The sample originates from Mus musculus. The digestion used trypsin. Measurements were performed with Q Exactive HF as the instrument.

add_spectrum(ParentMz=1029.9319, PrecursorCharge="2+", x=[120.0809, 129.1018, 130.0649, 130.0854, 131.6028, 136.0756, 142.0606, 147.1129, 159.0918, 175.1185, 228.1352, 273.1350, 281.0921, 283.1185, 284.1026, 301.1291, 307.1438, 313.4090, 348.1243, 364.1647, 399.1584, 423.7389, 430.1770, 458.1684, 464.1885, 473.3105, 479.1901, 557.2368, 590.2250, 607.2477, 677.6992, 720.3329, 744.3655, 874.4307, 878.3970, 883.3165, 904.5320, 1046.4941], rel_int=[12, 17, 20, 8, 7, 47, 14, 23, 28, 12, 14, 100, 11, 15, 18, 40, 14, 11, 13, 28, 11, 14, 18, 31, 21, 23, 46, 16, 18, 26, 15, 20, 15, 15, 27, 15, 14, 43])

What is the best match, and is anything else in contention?
  NWYSDAEM(+15.99)PASALQDGC(+57.02)K - very strong, 99%

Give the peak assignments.
147.1129: y1, 307.1438: y2, 364.1647: y3, 479.1901: y4, 607.2477: y5, 720.3329: y6, 878.3970: y8, 1046.4941: y10, 301.1291: b2, 464.1885: b3, 129.1018: y1-H2O, 130.0854: y1-NH3, 590.2250: y5-NH3, 283.1185: b2-H2O, 284.1026: b2-NH3, 273.1350: a2, 348.1243: AEM(+15.99) internal, 136.0756: Imm-Y, 159.0918: Imm-W